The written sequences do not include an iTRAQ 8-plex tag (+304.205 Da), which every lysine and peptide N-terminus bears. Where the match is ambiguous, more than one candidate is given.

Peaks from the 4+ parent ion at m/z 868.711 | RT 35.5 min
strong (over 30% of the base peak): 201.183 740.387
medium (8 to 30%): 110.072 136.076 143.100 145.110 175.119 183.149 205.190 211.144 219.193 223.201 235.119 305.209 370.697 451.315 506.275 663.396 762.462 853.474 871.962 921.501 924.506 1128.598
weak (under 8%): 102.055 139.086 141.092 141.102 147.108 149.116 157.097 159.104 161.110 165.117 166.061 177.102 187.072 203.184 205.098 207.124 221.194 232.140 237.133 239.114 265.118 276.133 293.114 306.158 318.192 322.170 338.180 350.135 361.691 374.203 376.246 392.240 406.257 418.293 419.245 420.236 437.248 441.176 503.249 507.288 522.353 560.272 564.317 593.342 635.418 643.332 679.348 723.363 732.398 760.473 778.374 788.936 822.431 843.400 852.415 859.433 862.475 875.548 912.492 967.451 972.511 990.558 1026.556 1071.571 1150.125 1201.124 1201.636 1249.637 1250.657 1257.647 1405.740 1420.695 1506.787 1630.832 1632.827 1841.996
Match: TTGVVLDSGDGVTHVVPIYEGFAIPHSIMR (prob. 0.99)
Elemental formula: C149[13C]7H247N40[15N]O46S
Matched intensity: 63%
Cleavages seen: 23 of 29
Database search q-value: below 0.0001
Neutral mass: 3470.815 Da
Residues whose order the peaks leave open: T2-V4, S8-D10, G11-V12, P17-I18
Assignments:
- y1, 175.119
- y2, 306.158
- y3, 419.245
- y4, 506.275
- y5, 643.332
- y5++, 322.170
- y6, 740.387
- y6++, 370.697
- y7, 853.474
- y8, 924.506
- y9, 1071.571
- y10, 1128.598
- y11, 1257.647
- y12, 1420.695
- y14, 1630.832
- b1, 406.257
- b4, 663.396
- b5, 762.462
- b6, 875.548
- b7, 990.558
- b10, 1249.637
- b12, 1405.740
- b13, 1506.787
- b14++, 822.431
- b15++, 871.962
- b16, 1841.996
- b16++, 921.501
- b18++, 1026.556
- b21++, 1201.124
- y6-NH3, 723.363
- y6-H2O++, 361.691
- b16-H2O++, 912.492
- internal GV, 157.097
- internal GF-CO, 177.102
- internal PI-CO, 183.149
- internal EG, 187.072
- internal GF, 205.098
- internal PH-CO, 207.124
- internal PI, 211.144
- internal PH, 235.119
- internal HV, 237.133
- internal TH, 239.114
- internal YE-CO, 265.118
- internal GFA, 276.133
- internal YE, 293.114
- internal VTH, 338.180
- internal YEG, 350.135
- internal VTHV, 437.248
- internal PIYE, 503.249
- internal PIYEG, 560.272
- imm(E), 102.055
- imm(H), 110.072
- imm(Y), 136.076
- b21++ iso1, 1201.636

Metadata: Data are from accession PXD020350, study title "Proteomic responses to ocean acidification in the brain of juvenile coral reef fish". The specimen is from Acanthochromis polyacanthus. The protease here was trypsin. Instrument: Q Exactive HF.